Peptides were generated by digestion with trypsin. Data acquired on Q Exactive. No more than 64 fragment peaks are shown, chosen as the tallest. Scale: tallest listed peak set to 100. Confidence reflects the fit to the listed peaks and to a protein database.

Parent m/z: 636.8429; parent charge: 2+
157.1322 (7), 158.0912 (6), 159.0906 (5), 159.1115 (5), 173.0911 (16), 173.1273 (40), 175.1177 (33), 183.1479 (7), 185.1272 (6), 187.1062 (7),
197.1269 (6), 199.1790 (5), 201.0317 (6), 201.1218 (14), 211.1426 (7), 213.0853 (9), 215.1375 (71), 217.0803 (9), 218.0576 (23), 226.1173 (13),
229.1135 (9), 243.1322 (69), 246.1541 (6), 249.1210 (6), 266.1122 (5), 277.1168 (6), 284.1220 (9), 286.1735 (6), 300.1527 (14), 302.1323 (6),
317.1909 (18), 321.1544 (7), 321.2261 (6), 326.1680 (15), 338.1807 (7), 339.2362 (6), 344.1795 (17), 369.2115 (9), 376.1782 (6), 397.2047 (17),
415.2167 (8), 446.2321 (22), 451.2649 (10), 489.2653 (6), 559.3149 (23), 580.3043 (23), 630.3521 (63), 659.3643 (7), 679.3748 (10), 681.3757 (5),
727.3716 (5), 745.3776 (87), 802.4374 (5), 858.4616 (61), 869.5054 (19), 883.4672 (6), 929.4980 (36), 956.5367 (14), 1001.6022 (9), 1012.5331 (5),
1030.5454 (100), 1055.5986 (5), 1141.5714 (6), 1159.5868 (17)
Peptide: IETALDALEAAR
Chance of being right: 0.99
PTMs: none | Calculated mass: 1271.6721 Da | Precursor error: -0.7 ppm | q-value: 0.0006 | Neutral mass: 1271.671 Da | Order taken from the database: none
Peak identities: 1030.5454 y10, 745.3776 y7, 215.1375 a2, 243.1322 b2, 630.3521 y6, 858.4616 y8, 929.4980 y9, 175.1177 y1, 559.3149 y5, 446.2321 y4, 317.1909 y3, 344.1795 b3, 397.2047 b4-H2O, 1159.5868 y11, 173.0911 internal TA, 326.1680 b3-H2O, 300.1527 internal ALD, 284.1220 internal ETA-H2O, 415.2167 b4, 157.1322 internal AL-CO, 302.1323 internal ETA, 1141.5714 y11-H2O, 185.1272 internal AL, 286.1735 internal TAL, 158.0912 y1-NH3, 246.1541 y2, 1012.5331 y10-H2O, 727.3716 y7-H2O